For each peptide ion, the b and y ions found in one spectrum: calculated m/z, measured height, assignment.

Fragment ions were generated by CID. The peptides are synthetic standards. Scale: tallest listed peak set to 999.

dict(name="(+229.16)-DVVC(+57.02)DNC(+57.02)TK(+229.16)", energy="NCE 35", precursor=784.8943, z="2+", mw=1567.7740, m_z=np.array([345.1971, 376.2757, 444.2656, 477.3234, 513.7310, 543.3340, 612.7993, 637.3541, 703.3646, 751.3970, 818.3916, 866.4240, 932.4345, 1026.4546, 1092.4651, 1125.5229, 1193.5128, 1224.5914]), relInt=np.array([460, 110, 370, 100, 20, 330, 20, 120, 100, 999, 899, 150, 60, 420, 60, 320, 70, 190]), ion=["b_1", "y_1", "b_2", "y_2", "y_6 2+", "b_3", "y_8 2+", "y_3", "b_4", "y_4", "b_5", "y_5", "b_6", "y_6", "b_7", "y_7", "b_8", "y_8"])

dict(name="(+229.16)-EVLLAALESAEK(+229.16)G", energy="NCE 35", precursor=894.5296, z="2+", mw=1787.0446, m_z=np.array([359.2128, 433.2972, 458.2812, 517.2900, 562.3398, 571.3653, 609.3506, 633.3769, 684.4493, 715.4268, 720.4089, 755.4865, 826.5236, 849.4515, 857.0135, 939.6076, 962.5356, 1033.5728, 1068.6503, 1104.6099, 1155.6823, 1217.6938, 1226.7194, 1330.7780, 1355.7620, 1429.8463]), relInt=np.array([73, 61, 97, 85, 24, 171, 12, 97, 158, 12, 207, 195, 183, 195, 999, 122, 134, 158, 110, 183, 61, 97, 24, 61, 37, 49]), ion=["b_1", "y_2", "b_2", "y_8 2+", "y_3", "b_3", "y_10 2+", "y_4", "b_4", "y_12 2+", "y_5", "b_5", "b_6", "y_6", "b_12 2+", "b_7", "y_7", "y_8", "b_8", "y_9", "b_9", "y_10", "b_10", "y_11", "b_11", "y_12"])

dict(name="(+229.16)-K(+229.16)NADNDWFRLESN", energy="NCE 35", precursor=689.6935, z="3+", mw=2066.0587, m_z=np.array([294.2177, 351.2392, 386.7577, 444.2712, 501.2926, 558.8061, 587.4281, 618.3206, 648.2862, 651.8458, 725.3800, 765.3890, 772.5081, 803.4305, 859.9726, 887.5351, 924.4938, 951.4683, 968.0099, 1066.4952, 1116.6050, 1180.5382]), relInt=np.array([30, 50, 50, 999, 100, 889, 50, 40, 20, 789, 100, 30, 10, 80, 20, 30, 60, 250, 40, 30, 20, 130]), ion=["b_1 2+", "b_2 2+", "b_3 2+", "b_4 2+", "b_5 2+", "b_6 2+", "b_1", "y_5", "y_10 2+", "b_7 2+", "b_8 2+", "y_6", "b_3", "b_9 2+", "b_10 2+", "b_4", "b_11 2+", "y_7", "b_12 2+", "y_8", "b_6", "y_9"])

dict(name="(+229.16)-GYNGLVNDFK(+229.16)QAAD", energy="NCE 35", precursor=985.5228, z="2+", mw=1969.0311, m_z=np.array([287.1917, 404.1776, 450.2550, 564.2979, 621.3194, 675.3668, 703.8775, 734.4034, 761.4355, 783.9377, 833.4719, 842.4306, 847.9670, 883.4855, 908.5039, 919.0041, 947.5148, 1023.5308, 1062.5417, 1137.5737, 1209.6101, 1236.6422, 1349.7262, 1406.7477, 1520.7906, 1566.8680, 1683.8540]), relInt=np.array([20, 10, 80, 130, 120, 10, 10, 250, 130, 430, 260, 20, 719, 829, 849, 999, 110, 90, 719, 210, 70, 130, 40, 360, 50, 10, 10]), ion=["b_1", "y_4", "b_2", "b_3", "b_4", "y_10 2+", "y_11 2+", "b_5", "y_5", "b_10 2+", "b_6", "y_13 2+", "b_11 2+", "b_12 2+", "y_6", "b_13 2+", "b_7", "y_7", "b_8", "y_8", "b_9", "y_9", "y_10", "y_11", "y_12", "b_10", "y_13"])

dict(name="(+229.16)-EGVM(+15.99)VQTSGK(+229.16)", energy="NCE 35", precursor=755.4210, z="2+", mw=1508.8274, m_z=np.array([359.2128, 375.2214, 376.2757, 416.2343, 433.2972, 515.3027, 520.3292, 576.3182, 621.3769, 662.3381, 749.4355, 761.4065, 848.5039, 889.4651, 990.5128, 995.5393, 1077.5448, 1094.6077, 1134.5663, 1151.6292]), relInt=np.array([599, 10, 160, 330, 480, 999, 659, 10, 829, 699, 120, 110, 689, 470, 280, 579, 210, 90, 130, 739]), ion=["b_1", "y_5 2+", "y_1", "b_2", "y_2", "b_3", "y_3", "y_9 2+", "y_4", "b_4", "y_5", "b_5", "y_6", "b_6", "b_7", "y_7", "b_8", "y_8", "b_9", "y_9"])